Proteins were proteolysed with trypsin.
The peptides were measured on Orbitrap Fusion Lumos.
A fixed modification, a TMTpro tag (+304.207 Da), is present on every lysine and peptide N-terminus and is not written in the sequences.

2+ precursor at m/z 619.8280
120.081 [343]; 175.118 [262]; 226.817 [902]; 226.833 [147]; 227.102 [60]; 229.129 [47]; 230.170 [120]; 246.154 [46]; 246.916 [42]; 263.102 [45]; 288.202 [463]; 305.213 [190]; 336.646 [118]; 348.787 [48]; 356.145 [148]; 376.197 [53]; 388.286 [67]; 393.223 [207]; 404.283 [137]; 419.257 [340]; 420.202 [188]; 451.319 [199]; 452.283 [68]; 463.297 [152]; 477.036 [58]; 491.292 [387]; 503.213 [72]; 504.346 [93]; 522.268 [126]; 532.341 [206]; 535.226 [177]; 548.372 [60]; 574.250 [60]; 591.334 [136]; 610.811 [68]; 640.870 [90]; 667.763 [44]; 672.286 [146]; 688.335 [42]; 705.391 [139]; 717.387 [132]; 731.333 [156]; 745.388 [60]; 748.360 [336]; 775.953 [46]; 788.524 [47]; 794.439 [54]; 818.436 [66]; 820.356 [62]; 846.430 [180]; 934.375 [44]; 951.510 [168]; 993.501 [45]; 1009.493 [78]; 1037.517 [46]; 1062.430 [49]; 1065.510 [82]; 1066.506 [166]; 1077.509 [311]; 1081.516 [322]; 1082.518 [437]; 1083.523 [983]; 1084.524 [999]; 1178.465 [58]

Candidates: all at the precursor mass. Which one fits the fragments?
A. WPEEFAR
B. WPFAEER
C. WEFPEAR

A. In terms of matched b and y ions, the counts are 9 for A, 3 for B and 5 for C.

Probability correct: 98%
What each peak is: immonium F = 120.08 | y1 = 175.12 | y2-NH3 = 229.13 | y2 = 246.15 | intact tag = 305.21 | internal PEE = 356.15 | y3-NH3 = 376.20 | y3 = 393.22 | a1 = 463.30 | b1 = 491.29 | internal PEEF = 503.21 | y4 = 522.27 | internal PEEFA = 574.25 | b3 = 717.39 | y6-NH3 = 731.33 | y6 = 748.36 | a4 = 818.44 | b4 = 846.43 | b5 = 993.50
Further peaks fit a co-eluting peptide: NIFDGADFHDMNR, 3+, precursor 619.30. Ions: y3 = 420.20 | b2 = 532.34 | y4 = 535.23 | y5 = 672.29 | b4 = 794.44 | y7 = 934.38 | b7 = 1037.52